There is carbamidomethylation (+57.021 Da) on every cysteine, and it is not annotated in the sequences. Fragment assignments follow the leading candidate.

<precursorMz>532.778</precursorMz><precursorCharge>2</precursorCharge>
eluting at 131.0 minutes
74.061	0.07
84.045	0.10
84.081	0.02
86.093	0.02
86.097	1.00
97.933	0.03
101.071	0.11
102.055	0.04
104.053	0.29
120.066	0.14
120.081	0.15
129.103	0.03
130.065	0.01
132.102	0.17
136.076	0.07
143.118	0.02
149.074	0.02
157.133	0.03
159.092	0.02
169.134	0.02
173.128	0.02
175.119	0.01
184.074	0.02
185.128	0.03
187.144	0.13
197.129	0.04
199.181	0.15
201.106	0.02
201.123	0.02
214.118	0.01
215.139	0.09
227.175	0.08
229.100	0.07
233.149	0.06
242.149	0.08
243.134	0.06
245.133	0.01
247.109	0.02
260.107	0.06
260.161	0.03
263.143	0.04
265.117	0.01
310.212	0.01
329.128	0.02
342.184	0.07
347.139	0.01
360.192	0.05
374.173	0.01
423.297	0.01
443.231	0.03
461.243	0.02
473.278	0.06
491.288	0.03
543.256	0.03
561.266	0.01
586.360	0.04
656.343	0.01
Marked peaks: y1 +L at 132.102, y2 +Q at 260.161, b2 +TL at 215.139, b5 +MNT at 561.266, y2-H2O at 242.149, y2-NH3 at 243.134, y3-NH3 at 374.173, b2-H2O at 197.129, b5-H2O at 543.256, b6-H2O at 656.343, a1 at 74.061, a2 at 187.144, internal-LM at 245.133, internal-MQ at 260.107, internal-MNT-H2O at 329.128, internal-MNT at 347.139, immonium Q-NH3 at 84.045, immonium L/I at 86.097, immonium Q at 101.071, immonium M at 104.053
Candidates, best first: {"TLMNTIMQL": "fair, 70%", "something unlisted": "speculative, 30%"}

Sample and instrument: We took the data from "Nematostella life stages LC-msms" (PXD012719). The sample was taken from Nematostella vectensis. Digest: trypsin. Which instrument and fragmentation? Q Exactive and HCD.